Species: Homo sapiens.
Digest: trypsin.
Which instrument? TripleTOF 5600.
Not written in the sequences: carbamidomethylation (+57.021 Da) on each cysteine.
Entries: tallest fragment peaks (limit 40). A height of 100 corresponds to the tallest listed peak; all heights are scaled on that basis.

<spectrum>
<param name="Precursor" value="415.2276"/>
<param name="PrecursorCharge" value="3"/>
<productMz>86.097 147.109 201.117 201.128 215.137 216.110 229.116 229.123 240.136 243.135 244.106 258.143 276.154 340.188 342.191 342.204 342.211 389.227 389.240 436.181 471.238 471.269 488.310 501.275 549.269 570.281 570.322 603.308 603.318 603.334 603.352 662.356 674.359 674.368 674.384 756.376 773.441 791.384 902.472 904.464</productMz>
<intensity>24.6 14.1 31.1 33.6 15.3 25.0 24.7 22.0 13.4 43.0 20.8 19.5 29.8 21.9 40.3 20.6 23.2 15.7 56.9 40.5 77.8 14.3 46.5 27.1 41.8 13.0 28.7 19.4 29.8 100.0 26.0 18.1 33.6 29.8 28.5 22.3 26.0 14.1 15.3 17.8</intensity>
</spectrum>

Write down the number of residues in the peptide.
11 residues in total.

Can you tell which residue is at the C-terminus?
Lysine, written K.

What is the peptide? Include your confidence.
DLLEVADVLEK (almost certain)

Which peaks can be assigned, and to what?
86.097 Imm-L/I, 215.137 int(LE-CO), 229.116 b2, 243.135 int(LE), 258.143 y2-H2O, 276.154 y2, 342.204 b3, 389.240 y3, 471.238 b4, 488.310 y4, 570.322 b5, 603.334 y5, 674.368 y6, 756.376 b7, 773.441 y7, 902.472 y8

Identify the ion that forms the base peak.
The ion y5 gives the peak at m/z 603.334; it corresponds to the last 5 residues (DVLEK), charge 1+.